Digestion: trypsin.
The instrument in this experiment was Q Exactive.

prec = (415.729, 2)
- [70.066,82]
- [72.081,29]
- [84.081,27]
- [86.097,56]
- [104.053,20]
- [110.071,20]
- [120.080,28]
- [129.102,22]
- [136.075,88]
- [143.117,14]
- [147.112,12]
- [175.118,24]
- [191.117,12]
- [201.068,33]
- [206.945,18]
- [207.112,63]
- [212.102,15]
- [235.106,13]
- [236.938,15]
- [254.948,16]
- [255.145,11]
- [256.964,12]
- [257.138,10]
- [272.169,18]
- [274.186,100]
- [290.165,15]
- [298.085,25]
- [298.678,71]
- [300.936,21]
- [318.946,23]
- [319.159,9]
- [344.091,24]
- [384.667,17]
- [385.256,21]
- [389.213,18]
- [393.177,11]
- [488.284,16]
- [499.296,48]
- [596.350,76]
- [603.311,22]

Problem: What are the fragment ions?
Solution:
175.118: y1 +R
272.169: y2 +P
385.256: y3 +L
499.296: y4 +N
596.350: y5 +P
298.678: y5(2+)
235.106: b2 +YA
255.145: y2-NH3
290.165: y5-NH3(2+)
207.112: a2
212.102: int. PN
70.066: imm(P)
86.097: imm(L/I)
136.075: imm(Y)

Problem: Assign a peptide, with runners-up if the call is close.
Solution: {"YAPNLPR": "very high"}

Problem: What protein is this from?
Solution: ATP-dependent bile acid permease (YBT1, P32386), residues 1390 to 1396.

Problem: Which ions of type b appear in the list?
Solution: b2.

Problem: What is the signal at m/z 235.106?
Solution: m/z 235.106 corresponds to b2, i.e. the first 2 residues (YA), charge 1+.

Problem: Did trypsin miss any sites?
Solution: No missed sites.